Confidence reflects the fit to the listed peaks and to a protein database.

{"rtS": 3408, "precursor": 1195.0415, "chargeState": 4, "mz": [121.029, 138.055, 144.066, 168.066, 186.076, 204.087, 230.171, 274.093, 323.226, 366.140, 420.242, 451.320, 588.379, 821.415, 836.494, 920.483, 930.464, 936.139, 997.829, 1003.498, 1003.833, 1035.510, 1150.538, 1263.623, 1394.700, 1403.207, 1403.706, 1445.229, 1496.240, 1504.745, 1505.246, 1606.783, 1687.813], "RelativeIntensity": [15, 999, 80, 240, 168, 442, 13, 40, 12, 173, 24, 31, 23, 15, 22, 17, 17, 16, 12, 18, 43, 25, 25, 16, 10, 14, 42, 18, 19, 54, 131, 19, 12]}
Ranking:
1) [TMTpro]-DQC[Carbamidomethyl]IVDDITYNVNDTFHK[TMTpro] plus an N-glycan near 1972 Da; its composition is open [0.90]
Peak assignments: [(138.06, "HexNAc fragment oxonium"), (144.07, "HexNAc fragment oxonium"), (168.07, "HexNAc-2H2O oxonium"), (186.08, "HexNAc-H2O oxonium"), (204.09, "HexNAc oxonium"), (366.14, "HexHexNAc oxonium"), (420.24, "b1"), (451.32, "y1"), (588.38, "y2"), (821.42, "b4"), (836.49, "y4"), (920.48, "b5"), (1003.50, "Y1+++"), (1003.83, "Y1+++ isotope"), (1035.51, "b6"), (1150.54, "b7"), (1263.62, "b8"), (1403.21, "Y0++"), (1403.71, "Y0++ isotope"), (1504.75, "Y1++"), (1505.25, "Y1++ isotope")]

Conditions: Species: Homo sapiens. Experimental condition: material: aortic valve leaflet; extract: guanidine HCl extract, glycopeptide enriched (HILIC-Z); multiplexed groups: control valve, noncalcified and calcified regions of diseased valve, pooled reference. The digest was prepared with trypsin. Peptides were fragmented with HCD and the spectra were recorded on Orbitrap Ascend.